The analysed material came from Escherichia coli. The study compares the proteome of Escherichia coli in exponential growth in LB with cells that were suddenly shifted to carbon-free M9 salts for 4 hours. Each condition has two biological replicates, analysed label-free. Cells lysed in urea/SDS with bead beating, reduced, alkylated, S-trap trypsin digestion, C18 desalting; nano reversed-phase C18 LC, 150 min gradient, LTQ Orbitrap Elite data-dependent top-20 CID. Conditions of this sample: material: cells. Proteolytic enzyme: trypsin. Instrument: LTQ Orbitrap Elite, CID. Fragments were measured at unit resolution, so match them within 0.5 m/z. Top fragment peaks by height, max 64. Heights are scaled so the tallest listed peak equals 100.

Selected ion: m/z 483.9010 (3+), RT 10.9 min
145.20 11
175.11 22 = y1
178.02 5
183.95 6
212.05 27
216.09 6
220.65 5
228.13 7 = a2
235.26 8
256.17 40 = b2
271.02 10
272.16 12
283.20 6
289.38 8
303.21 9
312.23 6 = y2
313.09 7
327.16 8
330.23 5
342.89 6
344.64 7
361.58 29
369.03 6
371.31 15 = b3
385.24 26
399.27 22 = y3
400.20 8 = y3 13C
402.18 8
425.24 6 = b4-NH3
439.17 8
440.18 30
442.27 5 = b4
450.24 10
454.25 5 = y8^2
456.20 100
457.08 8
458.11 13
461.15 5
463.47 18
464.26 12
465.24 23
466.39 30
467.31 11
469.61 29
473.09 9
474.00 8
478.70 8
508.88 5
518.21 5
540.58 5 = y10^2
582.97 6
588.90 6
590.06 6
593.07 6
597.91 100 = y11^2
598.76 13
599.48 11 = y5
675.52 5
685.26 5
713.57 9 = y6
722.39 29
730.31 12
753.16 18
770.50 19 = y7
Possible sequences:
1. [Delta:H(2)C(2)]-TQDATHGNSLSHR [80%]